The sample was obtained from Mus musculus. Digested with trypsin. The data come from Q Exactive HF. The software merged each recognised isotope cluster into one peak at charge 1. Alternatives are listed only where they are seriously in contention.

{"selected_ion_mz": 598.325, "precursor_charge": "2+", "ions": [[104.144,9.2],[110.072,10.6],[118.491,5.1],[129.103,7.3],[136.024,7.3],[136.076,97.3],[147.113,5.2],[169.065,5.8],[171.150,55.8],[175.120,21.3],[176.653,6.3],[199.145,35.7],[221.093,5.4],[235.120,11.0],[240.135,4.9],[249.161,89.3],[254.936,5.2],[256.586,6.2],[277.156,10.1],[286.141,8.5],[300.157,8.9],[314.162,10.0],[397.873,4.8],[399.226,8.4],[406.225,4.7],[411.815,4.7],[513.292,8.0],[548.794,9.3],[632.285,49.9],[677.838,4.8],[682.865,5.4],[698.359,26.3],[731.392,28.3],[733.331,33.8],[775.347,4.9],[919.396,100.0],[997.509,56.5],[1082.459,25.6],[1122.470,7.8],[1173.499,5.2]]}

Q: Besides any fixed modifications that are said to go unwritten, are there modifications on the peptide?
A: None.

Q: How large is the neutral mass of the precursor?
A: 1194.635 Da. Working: subtract the proton mass 1.00728 from the m/z, then multiply by 2.

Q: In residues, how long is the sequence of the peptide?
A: 11 residues in total.

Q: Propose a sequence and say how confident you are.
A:
* VVGELVGHTER 99%

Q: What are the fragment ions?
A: y1 = 175.120, y6 = 698.359, y7 2+ = 406.225, y9 = 997.509, y10 2+ = 548.794, b2 = 199.145, a2 = 171.150, int(VGE) = 286.141, int(GEL) = 300.157, int(VGEL) = 399.226, imm H = 110.072

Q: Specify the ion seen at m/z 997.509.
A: The peak at m/z 997.509 belongs to y9, i.e. the last 9 residues (GELVGHTER), charge 1+.